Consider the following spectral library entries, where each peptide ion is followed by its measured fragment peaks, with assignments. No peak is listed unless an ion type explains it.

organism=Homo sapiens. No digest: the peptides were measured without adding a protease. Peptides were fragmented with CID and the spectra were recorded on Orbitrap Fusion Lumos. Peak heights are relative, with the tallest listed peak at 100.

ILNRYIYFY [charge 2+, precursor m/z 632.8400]
182.081	5% y1
311.139	22% y2-H2O
329.149	48% y2
468.770	5% b7++
492.213	38% y3
533.790	10% b8-NH3++
542.305	65% b8++
660.384	7% b5
768.364	5% y5
773.467	93% b6
924.474	4% y6
936.531	100% b7
1038.504	11% y7
1083.602	50% b8
Confidence: 99%

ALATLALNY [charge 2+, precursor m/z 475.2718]
182.081	52% y1
296.124	95% y2
357.212	43% b4
409.208	100% y3
452.288	87% b5-H2O
480.245	41% y4
541.335	89% b6
593.328	33% y5
654.420	83% b7
768.463	65% b8
Confidence: 99%